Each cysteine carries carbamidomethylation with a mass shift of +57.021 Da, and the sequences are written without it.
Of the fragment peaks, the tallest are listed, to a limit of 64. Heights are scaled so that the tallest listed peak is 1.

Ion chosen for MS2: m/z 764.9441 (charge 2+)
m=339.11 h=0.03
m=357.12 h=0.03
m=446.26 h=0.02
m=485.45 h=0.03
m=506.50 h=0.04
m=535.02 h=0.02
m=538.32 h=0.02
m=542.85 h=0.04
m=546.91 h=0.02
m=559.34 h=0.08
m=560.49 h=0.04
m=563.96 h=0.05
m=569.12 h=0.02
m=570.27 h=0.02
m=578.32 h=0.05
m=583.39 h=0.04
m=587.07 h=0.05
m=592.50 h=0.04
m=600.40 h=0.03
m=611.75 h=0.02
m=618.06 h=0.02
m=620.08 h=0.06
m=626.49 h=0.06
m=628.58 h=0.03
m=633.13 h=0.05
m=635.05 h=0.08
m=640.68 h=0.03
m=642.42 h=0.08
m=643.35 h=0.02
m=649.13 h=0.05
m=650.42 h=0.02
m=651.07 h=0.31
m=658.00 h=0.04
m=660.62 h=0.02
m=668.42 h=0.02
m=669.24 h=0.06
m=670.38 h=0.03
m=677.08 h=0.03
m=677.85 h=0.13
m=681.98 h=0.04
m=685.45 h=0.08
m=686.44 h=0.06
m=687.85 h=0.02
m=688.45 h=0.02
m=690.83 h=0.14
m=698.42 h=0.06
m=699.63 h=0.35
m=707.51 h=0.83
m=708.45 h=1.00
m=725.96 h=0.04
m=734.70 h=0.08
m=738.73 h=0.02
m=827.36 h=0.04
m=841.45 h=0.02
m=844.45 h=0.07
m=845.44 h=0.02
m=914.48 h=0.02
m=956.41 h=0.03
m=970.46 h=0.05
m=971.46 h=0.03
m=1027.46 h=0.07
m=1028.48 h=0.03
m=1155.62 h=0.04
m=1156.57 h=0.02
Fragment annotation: y5 at 559.34, y6 at 688.45, y7 at 844.45, y12^2 at 707.51, b3 at 357.12, b6 at 685.45, b7 at 841.45, b8 at 970.46, b12^2 at 699.63, b3-18 at 339.11, b5-18 at 538.32, b6-17 at 668.42, b12-17^2 or b12-18^2 at 690.83, y5+i at 560.49, y7+i at 845.44, b8+i at 971.46
Assignment: DKLKAERERGITI
P(correct): 99%
Other candidates: -
Modifications: none
Mass error: +0.2 ppm
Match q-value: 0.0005
Neutral mass: 1527.874 Da
Order not shown by the fragments: K2-L3, K4-E6, R9-T12

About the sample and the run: The biological material was derived from Schizosaccharomyces pombe OY26. The sample: strain: oy26; material: whole cell lysate; extract: in-gel digest with AspN. Protease used: Asp-N. Acquired on LTQ Orbitrap Elite with CID. The fragment scans are low resolution (about ±0.5 m/z).